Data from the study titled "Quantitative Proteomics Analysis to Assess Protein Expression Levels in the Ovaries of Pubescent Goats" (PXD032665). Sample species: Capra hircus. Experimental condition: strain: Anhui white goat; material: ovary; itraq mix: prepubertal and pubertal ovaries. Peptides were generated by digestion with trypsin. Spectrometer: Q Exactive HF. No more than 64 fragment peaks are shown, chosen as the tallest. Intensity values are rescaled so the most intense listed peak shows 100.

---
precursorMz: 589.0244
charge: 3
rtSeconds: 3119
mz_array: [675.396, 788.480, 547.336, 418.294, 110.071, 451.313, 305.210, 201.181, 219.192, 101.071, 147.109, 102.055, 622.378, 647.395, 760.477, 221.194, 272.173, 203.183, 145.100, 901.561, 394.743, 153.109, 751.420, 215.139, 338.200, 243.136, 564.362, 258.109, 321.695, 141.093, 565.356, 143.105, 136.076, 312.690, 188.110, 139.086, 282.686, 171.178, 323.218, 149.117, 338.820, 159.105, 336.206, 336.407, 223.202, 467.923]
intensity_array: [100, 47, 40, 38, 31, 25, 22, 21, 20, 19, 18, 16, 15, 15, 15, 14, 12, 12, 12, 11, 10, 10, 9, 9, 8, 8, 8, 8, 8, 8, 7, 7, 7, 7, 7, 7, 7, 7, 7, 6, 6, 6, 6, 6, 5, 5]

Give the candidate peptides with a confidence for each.
1. (+304.21)-LEQLILEGNK(+304.21) | 99%

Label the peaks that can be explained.
451.313 y1 | 565.356 y2 | 622.378 y3 | 751.420 y4 | 418.294 b1 | 547.336 b2 | 675.396 b3 | 788.480 b4 | 901.561 b5 | 647.395 a3 | 760.477 a4 | 258.109 int EQ | 101.071 immonium Q | 102.055 immonium E | 305.210 tag ion

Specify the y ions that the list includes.
y1, y2, y3 and y4.

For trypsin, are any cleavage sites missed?
None.

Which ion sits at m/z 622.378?
The peak at m/z 622.378 is assigned to y3, which represents the last 3 residues (GNK), charge 1+.